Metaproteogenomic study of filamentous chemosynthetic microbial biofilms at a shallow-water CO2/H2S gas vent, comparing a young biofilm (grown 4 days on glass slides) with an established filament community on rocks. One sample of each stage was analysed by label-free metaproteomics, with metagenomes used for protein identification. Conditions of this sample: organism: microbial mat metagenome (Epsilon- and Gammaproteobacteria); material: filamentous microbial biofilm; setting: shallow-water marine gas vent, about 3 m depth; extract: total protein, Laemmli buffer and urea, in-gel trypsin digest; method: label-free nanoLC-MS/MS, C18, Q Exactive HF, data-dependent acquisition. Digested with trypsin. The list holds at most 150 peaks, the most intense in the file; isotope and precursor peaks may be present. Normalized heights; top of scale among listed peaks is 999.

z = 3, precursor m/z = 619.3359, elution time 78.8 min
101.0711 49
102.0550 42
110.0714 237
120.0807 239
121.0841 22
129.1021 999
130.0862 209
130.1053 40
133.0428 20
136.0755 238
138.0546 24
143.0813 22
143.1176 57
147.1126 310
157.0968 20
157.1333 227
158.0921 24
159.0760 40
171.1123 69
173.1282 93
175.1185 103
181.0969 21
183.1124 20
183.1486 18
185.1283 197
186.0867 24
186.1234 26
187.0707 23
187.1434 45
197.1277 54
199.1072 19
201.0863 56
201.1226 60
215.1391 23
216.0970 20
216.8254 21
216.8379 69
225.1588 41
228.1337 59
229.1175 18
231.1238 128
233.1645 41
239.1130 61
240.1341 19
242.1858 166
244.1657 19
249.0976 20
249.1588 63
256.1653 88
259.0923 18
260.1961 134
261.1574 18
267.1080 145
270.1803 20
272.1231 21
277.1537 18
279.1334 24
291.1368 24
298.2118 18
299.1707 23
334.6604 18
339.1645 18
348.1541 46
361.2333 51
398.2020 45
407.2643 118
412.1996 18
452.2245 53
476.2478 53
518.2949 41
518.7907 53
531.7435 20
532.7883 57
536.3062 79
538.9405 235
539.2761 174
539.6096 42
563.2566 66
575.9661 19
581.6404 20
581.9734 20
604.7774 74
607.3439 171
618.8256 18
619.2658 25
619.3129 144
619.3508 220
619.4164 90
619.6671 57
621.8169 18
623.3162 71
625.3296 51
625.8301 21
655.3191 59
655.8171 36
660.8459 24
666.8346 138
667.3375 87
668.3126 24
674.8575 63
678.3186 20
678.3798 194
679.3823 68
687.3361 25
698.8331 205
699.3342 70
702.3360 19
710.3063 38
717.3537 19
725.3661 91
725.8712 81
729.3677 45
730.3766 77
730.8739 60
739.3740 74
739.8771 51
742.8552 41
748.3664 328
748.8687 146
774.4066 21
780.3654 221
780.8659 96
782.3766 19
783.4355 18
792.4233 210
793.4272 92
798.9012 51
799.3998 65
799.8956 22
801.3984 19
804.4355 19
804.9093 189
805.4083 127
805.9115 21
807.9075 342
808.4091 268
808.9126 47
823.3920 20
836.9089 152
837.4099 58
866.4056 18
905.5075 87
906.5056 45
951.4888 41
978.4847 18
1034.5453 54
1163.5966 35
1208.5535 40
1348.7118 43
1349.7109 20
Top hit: LKHEGKEELNAAQ(+0.98)FLK [confident, 99%]
Monoisotopic mass: 1854.9840 Da | Mass error: +1.0 ppm | Explained intensity: 51% | Bond coverage: 14 of 15 | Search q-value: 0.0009 | Neutral mass: 1854.986 Da | Residues whose order the peaks leave open: G5-K6
Fragment annotation:
147.1126 y1
260.1961 y2
407.2643 y3
536.3062 y4
607.3439 y5
678.3798 y6
792.4233 y7
905.5075 y8
1034.5453 y9
1163.5966 y10
1348.7118 y12
674.8575 y12^2
739.3740 y13^2
807.9075 y14^2
538.9405 y14^3
581.6404 y15^3
242.1858 b2
951.4888 b8
476.2478 b8^2
532.7883 b9^2
625.3296 b11^2
660.8459 b12^2
725.3661 b13^2
798.9012 b14^2
129.1021 y1-H2O
130.0862 y1-NH3
518.2949 y4-H2O
730.3766 y13-H2O^2
799.3998 y14-NH3^2
225.1588 b2-NH3
361.2333 b3-H2O
804.4355 b7-H2O
272.1231 int AAQ(+0.98)
299.1707 int LNA
348.1541 int AQ(+0.98)F
452.2245 int KHEG
102.0550 imm. E
110.0714 imm. H
120.0807 imm. F
121.0841 imm. F iso1
130.1053 y1-H2O iso1
539.2761 y14^3 iso1
539.6096 y14^3 iso2
581.9734 y15^3 iso1
625.8301 b11^2 iso1
679.3823 y6 iso1
725.8712 b13^2 iso1
730.8739 y13-H2O^2 iso1
739.8771 y13^2 iso1
793.4272 y7 iso1
799.8956 y14-NH3^2 iso1
808.4091 y14^2 iso1
808.9126 y14^2 iso2
906.5056 y8 iso1
1349.7109 y12 iso1